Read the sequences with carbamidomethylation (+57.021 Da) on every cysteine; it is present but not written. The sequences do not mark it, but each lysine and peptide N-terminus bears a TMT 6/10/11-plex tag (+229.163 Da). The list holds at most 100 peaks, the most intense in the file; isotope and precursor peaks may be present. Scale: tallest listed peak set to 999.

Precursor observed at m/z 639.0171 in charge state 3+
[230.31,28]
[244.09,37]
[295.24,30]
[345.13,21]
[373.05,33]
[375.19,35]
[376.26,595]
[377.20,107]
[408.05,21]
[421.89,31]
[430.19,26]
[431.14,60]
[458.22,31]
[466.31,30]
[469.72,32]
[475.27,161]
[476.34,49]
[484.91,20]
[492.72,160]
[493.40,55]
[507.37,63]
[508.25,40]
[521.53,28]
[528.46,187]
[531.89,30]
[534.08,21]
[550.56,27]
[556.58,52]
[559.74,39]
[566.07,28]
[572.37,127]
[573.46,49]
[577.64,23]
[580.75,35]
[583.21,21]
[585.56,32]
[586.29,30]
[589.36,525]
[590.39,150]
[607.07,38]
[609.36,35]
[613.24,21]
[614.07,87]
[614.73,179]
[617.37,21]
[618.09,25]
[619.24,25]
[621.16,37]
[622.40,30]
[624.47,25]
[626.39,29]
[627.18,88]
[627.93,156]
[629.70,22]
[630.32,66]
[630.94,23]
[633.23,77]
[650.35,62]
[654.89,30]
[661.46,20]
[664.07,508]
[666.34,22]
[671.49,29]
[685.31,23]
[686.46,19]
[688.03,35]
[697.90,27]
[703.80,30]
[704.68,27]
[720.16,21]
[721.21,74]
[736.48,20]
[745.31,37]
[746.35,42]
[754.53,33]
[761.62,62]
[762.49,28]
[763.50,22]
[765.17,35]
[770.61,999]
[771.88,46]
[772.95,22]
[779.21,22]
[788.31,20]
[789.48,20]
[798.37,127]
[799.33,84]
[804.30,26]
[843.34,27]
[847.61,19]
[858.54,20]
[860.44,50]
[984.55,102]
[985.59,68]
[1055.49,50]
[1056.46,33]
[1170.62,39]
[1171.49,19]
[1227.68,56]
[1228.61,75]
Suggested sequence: YEYLWADGVNVK
ID confidence: 99%
Modifications: only the fixed ones | Precursor error: +0.1 ppm | Share of listed intensity explained: 62% | From protein: RING-type domain-containing protein (PAPYR_1042, A0ABQ8UXV0) | Location: 49-60 | Taxon: Paratrimastix pyriformis | Order not fixed by the main ion series: Y1-Y3
Assigned peaks: {"376.26": "y1+", "377.20": "y1+ 13C", "466.31": "y7++", "475.27": "y2+", "476.34": "y2+ 13C", "492.72": "b5++", "528.46": "b6++", "572.37": "y3-NH3+", "573.46": "y3-NH3+ 13C", "589.36": "y3+", "590.39": "y3+ 13C", "614.73": "b8++", "664.07": "b9++", "685.31": "b3+", "770.61": "b11++", "798.37": "b4+", "799.33": "b4+ 13C", "860.44": "y6+", "984.55": "b5+", "985.59": "b5+ 13C", "1055.49": "b6+", "1056.46": "b6+ 13C", "1170.62": "b7+", "1171.49": "b7+ 13C"}

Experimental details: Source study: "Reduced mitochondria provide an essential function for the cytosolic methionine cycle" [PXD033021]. This one is from Paratrimastix pyriformis. Peptides were generated by digestion with trypsin. The instrument in this experiment was Orbitrap Fusion; ions were fragmented by CID. Fragment m/z values are accurate only to about 0.5.